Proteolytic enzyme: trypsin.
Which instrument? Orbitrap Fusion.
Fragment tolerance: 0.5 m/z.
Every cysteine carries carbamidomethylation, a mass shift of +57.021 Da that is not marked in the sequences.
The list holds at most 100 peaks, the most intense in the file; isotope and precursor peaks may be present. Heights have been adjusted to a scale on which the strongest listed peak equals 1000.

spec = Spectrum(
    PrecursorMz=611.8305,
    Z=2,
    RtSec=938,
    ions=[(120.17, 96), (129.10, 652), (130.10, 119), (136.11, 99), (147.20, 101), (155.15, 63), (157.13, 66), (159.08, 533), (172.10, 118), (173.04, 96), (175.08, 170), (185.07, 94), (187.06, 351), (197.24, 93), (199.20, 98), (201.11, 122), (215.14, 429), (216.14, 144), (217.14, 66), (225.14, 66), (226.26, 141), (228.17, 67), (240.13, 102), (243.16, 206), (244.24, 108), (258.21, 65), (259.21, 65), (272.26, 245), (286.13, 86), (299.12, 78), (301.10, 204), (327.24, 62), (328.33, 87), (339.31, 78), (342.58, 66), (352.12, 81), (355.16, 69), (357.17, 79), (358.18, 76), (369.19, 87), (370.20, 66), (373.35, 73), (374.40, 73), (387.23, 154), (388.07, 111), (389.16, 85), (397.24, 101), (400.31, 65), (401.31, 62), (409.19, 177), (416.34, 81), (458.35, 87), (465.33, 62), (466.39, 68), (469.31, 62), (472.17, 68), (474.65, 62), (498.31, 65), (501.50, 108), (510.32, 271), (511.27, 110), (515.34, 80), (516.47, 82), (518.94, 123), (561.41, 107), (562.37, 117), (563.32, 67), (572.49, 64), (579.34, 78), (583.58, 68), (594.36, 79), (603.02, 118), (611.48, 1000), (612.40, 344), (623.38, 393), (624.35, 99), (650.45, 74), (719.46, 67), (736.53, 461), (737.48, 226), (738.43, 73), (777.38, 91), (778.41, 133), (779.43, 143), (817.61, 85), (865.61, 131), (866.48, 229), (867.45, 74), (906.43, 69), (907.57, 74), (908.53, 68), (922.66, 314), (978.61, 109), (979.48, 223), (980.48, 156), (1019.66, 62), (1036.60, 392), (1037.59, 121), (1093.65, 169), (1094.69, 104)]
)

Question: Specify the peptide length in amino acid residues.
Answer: Number of residues: 11.

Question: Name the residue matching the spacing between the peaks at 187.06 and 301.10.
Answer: The gap amounts to 114.04; the matching residue is asparagine (N) at residue mass 114.04.

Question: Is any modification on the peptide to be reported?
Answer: No reportable modification.

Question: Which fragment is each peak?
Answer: 175.08 -> y(1) +R, 272.26 -> y(2) +P, 409.19 -> y(3) +H, 510.32 -> y(4) +T, 623.38 -> y(5) +I, 736.53 -> y(6) +I, 865.61 -> y(7) +E, 922.66 -> y(8) +G, 1036.60 -> y(9) +N, 518.94 -> y(9)++, 187.06 -> b(2) +SV, 301.10 -> b(3) +N, 157.13 -> y(1)-H2O, 469.31 -> b(5)-H2O, 159.08 -> a(2), 603.02 -> precursor-H2O++, 511.27 -> y(4) M+1, 624.35 -> y(5) M+1, 737.48 -> y(6) M+1, 1037.59 -> y(9) M+1

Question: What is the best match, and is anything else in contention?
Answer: SVNGEIITHPR, 0.99